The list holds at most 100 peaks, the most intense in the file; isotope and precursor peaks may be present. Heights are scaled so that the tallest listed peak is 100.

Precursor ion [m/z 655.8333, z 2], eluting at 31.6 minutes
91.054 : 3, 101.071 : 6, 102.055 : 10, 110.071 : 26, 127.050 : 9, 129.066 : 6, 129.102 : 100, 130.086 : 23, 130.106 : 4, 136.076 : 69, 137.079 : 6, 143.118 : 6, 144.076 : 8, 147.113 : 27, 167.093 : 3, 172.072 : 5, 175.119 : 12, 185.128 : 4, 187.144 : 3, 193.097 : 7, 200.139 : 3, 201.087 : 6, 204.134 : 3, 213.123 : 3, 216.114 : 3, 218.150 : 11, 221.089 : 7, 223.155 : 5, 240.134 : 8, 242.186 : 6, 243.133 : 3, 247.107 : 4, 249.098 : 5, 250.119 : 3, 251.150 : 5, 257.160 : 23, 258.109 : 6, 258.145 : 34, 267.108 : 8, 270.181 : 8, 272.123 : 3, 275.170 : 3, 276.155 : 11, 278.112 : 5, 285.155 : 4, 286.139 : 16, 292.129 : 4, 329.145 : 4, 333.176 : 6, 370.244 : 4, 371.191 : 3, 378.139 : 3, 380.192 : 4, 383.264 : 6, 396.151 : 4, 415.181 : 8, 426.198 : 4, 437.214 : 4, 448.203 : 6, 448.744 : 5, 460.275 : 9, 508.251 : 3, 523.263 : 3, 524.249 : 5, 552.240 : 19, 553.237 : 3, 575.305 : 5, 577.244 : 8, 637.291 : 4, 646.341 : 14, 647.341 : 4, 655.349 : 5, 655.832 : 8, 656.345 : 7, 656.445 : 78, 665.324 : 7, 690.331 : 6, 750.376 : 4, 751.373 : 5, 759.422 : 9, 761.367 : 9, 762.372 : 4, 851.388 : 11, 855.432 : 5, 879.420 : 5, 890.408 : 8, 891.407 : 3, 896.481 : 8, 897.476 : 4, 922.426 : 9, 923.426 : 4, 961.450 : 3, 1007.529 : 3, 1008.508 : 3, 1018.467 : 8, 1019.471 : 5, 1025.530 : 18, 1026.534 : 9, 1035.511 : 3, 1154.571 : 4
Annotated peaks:
147.113,y1 +K
276.155,y2 +E
460.275,y4 +AL
575.305,y5 +D
646.341,y6 +A
759.422,y7 +I
896.481,y8 +H
448.744,y8^2
1025.530,y9 +E
1154.571,y10 +E
286.139,b2 +[Carbamidomethyl]-VE
415.181,b3 +E
552.240,b4 +H
665.324,b5 +I
851.388,b7 +AD
426.198,b7^2
922.426,b8 +A
1035.511,b9 +L
130.086,y1-NH3
1008.508,y9-NH3
129.102,a1
258.145,a2
524.249,a4
655.832,precursor^2
185.128,internal IA
223.155,internal HI-CO
243.133,internal LE
249.098,internal EH-H2O
251.150,internal HI
258.109,internal ADA
267.108,internal EH
371.191,internal IADA
378.139,internal EEH-H2O
380.192,internal EHI
396.151,internal EEH
437.214,internal HIAD
102.055,imm. E
110.071,imm. H
130.106,a1 M+1
647.341,y6 M+1
923.426,b8 M+1
1026.534,y9 M+1
Match: [Carbamidomethyl]-VEEHIADALEK
How sure: 0.85
Competing matches: other (prob. 0.15)
Modifications: carbamidomethylation on the N-terminus; Precursor error: +0.5 ppm; Protein match: Succinate-semialdehyde dehydrogenase [NADP(+)] GabD (gabD, P25526); Position in protein: 340-350; Species: Escherichia coli; Measured neutral mass: 1309.652 Da

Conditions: The sample under study is from Escherichia coli. Protease for the digest: trypsin. Spectra from Q Exactive, fragmentation method HCD.